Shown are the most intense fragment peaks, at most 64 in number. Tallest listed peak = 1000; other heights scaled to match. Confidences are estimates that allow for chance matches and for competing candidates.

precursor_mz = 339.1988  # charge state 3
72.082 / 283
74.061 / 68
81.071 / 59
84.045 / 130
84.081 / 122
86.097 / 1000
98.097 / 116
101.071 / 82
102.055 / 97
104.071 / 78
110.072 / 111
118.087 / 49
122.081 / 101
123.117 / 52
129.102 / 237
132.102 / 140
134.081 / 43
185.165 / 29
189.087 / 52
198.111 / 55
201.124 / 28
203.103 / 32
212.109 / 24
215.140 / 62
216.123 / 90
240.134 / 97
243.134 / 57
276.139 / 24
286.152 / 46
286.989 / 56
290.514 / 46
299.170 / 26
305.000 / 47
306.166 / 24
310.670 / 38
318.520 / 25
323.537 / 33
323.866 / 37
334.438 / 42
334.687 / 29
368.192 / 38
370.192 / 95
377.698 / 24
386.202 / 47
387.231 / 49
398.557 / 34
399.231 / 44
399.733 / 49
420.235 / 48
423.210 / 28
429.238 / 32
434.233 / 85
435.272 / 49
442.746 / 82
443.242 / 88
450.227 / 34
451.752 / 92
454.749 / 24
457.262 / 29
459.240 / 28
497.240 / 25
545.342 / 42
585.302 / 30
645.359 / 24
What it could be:
1. LEKQEKQL 0.80
2. another sequence or form 0.20
Measured neutral mass: 1014.575 Da
Marked peaks:
72.082 / 283 [?]
74.061 / 68 [?]
81.071 / 59 [?]
84.045 / 130 [E-H2O immonium]
84.081 / 122 [K-NH3 immonium]
86.097 / 1000 [L/I immonium]
98.097 / 116 [?]
101.071 / 82 [Q immonium]
102.055 / 97 [E immonium]
104.071 / 78 [?]
110.072 / 111 [?]
118.087 / 49 [?]
122.081 / 101 [?]
123.117 / 52 [?]
129.102 / 237 [?]
132.102 / 140 [y1]
134.081 / 43 [?]
185.165 / 29 [?]
189.087 / 52 [?]
198.111 / 55 [?]
201.124 / 28 [?]
203.103 / 32 [?]
212.109 / 24 [?]
215.140 / 62 [a2]
216.123 / 90 [?]
240.134 / 97 [?]
243.134 / 57 [b2]
276.139 / 24 [?]
286.152 / 46 [?]
286.989 / 56 [?]
290.514 / 46 [?]
299.170 / 26 [?]
305.000 / 47 [?]
306.166 / 24 [?]
310.670 / 38 [?]
318.520 / 25 [?]
323.537 / 33 [?]
323.866 / 37 [?]
334.438 / 42 [?]
334.687 / 29 [?]
368.192 / 38 [internal-EKQ-H2O]
370.192 / 95 [?]
377.698 / 24 [?]
386.202 / 47 [internal-EKQ]
387.231 / 49 [y6^2+]
398.557 / 34 [?]
399.231 / 44 [?]
399.733 / 49 [?]
420.235 / 48 [?]
423.210 / 28 [?]
429.238 / 32 [?]
434.233 / 85 [b7-NH3^2+]
435.272 / 49 [?]
442.746 / 82 [b7^2+]
443.242 / 88 [y7-NH3^2+]
450.227 / 34 [?]
451.752 / 92 [y7^2+]
454.749 / 24 [?]
457.262 / 29 [?]
459.240 / 28 [?]
497.240 / 25 [?]
545.342 / 42 [?]
585.302 / 30 [?]
645.359 / 24 [y5]

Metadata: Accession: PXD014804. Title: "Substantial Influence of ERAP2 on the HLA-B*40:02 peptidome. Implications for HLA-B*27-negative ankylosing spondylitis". Species of origin: Homo sapiens. The peptides went into the measurement without being digested by a protease. Instrument: Q Exactive, HCD.